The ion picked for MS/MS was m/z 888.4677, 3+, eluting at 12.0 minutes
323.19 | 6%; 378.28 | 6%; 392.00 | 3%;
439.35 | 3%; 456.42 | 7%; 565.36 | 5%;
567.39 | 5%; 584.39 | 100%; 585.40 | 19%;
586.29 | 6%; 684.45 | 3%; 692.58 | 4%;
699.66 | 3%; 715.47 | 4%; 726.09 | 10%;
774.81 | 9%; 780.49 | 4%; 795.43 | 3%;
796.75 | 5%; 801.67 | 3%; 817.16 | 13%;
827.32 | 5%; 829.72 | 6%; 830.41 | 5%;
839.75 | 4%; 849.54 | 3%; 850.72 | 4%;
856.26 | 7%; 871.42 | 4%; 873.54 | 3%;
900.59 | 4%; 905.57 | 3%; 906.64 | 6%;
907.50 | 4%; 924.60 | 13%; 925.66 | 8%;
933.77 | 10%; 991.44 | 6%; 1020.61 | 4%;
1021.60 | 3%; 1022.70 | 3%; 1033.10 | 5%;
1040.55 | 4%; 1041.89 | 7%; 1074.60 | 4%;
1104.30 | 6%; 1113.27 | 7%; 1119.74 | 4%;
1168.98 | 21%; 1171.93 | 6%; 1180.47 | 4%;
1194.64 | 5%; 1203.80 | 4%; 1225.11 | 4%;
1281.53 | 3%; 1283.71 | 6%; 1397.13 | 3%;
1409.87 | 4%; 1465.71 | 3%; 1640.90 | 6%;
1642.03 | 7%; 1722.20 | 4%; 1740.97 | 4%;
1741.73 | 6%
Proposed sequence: DVPKPM[+15.9949]PQPIDSSSPFPKDPALRK
Reliability: fairly confident
Molecular formula: C119H191N31O36S | Calculated mass: 2662.3789 Da | Share of listed intensity explained: 47% | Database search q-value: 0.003 | Species: Rattus norvegicus | Observed mass: 2662.381 Da | Order not shown by the fragments: D1-V2, P3-M6, P7-P9, P15-F16, P17-D19, P20-K24
Labelled peaks: y(5)-NH3 (567.39); y(5) (584.39); y(5) 13C (585.40); b(6) (684.45); y(13)^2 (715.47); y(22)^3 (817.16); y(15)^2 (829.72); y(8)-H2O (906.64); y(8)-H2O 13C (907.50); y(8) (924.60); y(8) 13C (925.66); b(19)^2 (1040.55); b(10) (1119.74); y(10) (1168.98); y(22)^2 (1225.11)

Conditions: The sample is from Rattus norvegicus. Recorded for this sample: strain: CHO; material: cells; genotype: stable expression of RNG140-GFP; treatment: anti-GFP immunoprecipitation; extract: immunoprecipitate, in-gel trypsin digest. For digestion, trypsin was used. The measurements were made on LTQ Orbitrap Elite. The fragment scans are low resolution (about ±0.5 m/z).